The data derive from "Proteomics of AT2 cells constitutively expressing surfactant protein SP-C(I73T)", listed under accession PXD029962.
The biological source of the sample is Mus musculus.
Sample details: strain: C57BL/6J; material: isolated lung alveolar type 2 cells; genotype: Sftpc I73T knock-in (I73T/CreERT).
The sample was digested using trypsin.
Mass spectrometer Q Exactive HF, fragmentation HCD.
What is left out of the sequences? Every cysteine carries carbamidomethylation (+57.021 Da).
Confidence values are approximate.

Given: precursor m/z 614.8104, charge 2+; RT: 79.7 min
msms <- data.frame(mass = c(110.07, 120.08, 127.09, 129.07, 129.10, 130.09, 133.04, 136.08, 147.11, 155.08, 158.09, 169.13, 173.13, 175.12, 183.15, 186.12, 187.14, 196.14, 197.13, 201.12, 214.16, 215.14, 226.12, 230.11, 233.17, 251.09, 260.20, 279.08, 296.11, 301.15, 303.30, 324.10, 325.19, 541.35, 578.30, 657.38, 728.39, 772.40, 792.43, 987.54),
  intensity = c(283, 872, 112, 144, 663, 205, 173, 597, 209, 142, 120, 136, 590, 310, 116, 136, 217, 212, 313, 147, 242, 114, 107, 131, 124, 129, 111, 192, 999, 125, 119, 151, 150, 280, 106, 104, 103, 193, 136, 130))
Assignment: CYLTLTQAMK (90%)
Modified residues: only the fixed ones | Chemical formula: C53H89N13O16S2 | Matched intensity: 36% | Bond coverage: 4 of 9 | Protein: Cytoplasmic dynein 2 heavy chain 1 (Dync2h1, Q45VK7) | Position in protein: 1671-1680 | Measured neutral mass: 1227.606 Da
Fragment annotation: 296.11: a2, 129.10: y1-H2O, 136.08: Imm-Y, 147.11: y1, 130.09: y1-NH3, 133.04: a1, 324.10: b2, 792.43: y7, 301.15: TQA internal, 578.30: y5